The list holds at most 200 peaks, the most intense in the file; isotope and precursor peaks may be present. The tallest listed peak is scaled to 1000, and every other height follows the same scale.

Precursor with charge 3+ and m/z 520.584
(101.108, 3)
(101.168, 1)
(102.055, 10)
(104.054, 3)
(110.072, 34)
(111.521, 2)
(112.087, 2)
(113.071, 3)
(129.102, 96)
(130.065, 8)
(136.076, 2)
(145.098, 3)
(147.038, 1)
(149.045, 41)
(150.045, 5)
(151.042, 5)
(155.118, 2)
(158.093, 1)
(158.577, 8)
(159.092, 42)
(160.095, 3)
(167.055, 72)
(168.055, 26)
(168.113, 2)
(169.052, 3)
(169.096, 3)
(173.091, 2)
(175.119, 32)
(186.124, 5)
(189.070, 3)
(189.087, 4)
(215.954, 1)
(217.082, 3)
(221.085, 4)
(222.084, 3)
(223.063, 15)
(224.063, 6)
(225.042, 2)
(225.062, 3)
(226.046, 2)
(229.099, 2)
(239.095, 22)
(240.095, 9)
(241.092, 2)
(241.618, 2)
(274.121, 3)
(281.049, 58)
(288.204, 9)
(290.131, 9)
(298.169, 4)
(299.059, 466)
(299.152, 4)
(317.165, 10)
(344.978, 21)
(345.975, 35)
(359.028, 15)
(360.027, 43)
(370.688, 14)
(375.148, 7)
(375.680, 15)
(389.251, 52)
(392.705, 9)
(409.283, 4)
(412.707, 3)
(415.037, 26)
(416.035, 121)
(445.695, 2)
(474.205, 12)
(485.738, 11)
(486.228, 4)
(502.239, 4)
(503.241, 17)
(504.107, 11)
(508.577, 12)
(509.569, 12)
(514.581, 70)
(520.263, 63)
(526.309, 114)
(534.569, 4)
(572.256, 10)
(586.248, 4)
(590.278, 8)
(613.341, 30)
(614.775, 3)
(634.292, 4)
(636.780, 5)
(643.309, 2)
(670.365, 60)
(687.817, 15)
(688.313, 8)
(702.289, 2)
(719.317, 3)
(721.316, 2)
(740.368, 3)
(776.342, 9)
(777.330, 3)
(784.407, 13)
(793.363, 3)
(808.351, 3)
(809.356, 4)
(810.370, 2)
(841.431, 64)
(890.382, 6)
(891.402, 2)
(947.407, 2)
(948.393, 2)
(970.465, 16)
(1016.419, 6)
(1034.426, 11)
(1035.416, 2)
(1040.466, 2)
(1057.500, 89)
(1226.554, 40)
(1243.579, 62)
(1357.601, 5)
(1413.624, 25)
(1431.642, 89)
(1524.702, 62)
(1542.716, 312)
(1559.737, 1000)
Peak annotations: 1559.74 parent, 526.31 y4, 1431.64 y13, 1057.50 y10, 514.58 parent-H2O+++, 841.43 y8, 1243.58 y11, 670.37 y6, 389.25 y3, 159.09 imm W, 1226.55 y11-NH3, 110.07 imm H, 175.12 y1, 613.34 y5, 1413.62 y13-H2O, 503.24 b4, 970.47 y9, 687.82 y12++, 784.41 y7, 474.21 b9++, 1034.43 b10, 485.74 y9++, 317.17 b3, 102.06 imm E, 288.20 y2, 392.71 y7++, 776.34 b7, 590.28 b5, 688.31 y12++ 13C, 375.15 int. GMW, 890.38 b8, 1016.42 b10-H2O, 1357.60 y12-NH3, 186.12 b2, 636.78 b12++, 298.17 y5-H2O++, 586.25 b11++, 299.15 b3-H2O, 104.05 imm M, 719.32 b6, 169.10 b2-NH3, 101.11 a1, 160.10 imm W 13C, 412.71 y8-NH3++, 947.41 b9, 1040.47 y10-NH3, 702.29 b6-NH3, 445.70 b8++, 112.09 imm R-NH3, 168.11 b2-H2O, 158.09 y1-NH3
Possible sequences:
#1 KGMWSEGNGSHTIR [confident, 99%]
Mods: none | Theoretical neutral mass: 1558.7311 Da | Bond coverage: 13 of 13 | Source protein: Staphylococcal nuclease domain-containing protein 1 (SND1, Q7KZF4) | Residues: 161-174 | Protein's organism: Homo sapiens | Neutral mass: 1558.730 Da | Residues the ladder does not order: none

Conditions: In terms of species, the sample is from Homo sapiens. Experimental condition: strain: HCT116; material: cells; treatment: DSP crosslinking; extract: immunoprecipitation, on-bead tryptic digest. Digestion of the proteins employed trypsin. The instrument used was Q Exactive Plus. The software merged each recognised isotope cluster into one peak at charge 1.